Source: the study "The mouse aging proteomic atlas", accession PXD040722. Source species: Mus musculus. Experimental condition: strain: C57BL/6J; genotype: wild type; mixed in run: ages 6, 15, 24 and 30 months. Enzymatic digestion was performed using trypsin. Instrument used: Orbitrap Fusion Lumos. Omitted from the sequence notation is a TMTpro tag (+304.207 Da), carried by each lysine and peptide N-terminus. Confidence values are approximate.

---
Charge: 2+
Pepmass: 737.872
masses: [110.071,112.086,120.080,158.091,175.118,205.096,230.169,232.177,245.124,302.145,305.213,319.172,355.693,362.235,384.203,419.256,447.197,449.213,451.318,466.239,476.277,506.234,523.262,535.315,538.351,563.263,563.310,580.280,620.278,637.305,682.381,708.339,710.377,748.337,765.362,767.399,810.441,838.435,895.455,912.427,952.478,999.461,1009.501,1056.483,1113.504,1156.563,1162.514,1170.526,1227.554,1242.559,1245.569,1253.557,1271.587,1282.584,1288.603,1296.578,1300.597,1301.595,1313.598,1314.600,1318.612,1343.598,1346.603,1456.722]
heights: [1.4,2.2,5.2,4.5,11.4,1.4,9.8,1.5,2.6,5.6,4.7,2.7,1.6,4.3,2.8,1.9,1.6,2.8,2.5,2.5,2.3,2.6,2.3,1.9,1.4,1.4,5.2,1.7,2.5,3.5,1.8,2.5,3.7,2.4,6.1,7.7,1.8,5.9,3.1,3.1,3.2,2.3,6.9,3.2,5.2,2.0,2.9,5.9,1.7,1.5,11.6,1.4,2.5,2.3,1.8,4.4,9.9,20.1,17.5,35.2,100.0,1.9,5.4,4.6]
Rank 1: GGGSFGAGGGFGSR
Match confidence: confident, 99%
Other contenders: none
Calculated mass: 1473.7285 Da
Backbone bonds with an ion: 12 of 13
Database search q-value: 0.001
Protein match: Keratin, type II cytoskeletal 1 (KRT1, P04264)
Species: Homo sapiens
Cleavage: one end was not made by the enzyme
Order not shown by the fragments: G12-S13
Peak assignments:
y1	175.118
y3	319.172
y4	466.239
y5	523.262
y6	580.280
y7	637.305
y8	708.339
y9	765.362
y10	912.427
y11	999.461
y12	1056.483
y13	1113.504
b1	362.235
b2	419.256
b3	476.277
b4	563.310
b5	710.377
b6	767.399
b7	838.435
b8	895.455
b9	952.478
b10	1009.501
b11	1156.563
y1-17	158.091
y2-17	245.124
y3-17	302.145
y4-17	449.213
y5-17	506.234
y7-17	620.278
y9-17	748.337
a4	535.315
a5	682.381
a7	810.441
immonium R-17	112.086
immonium F	120.080
intact tag	305.213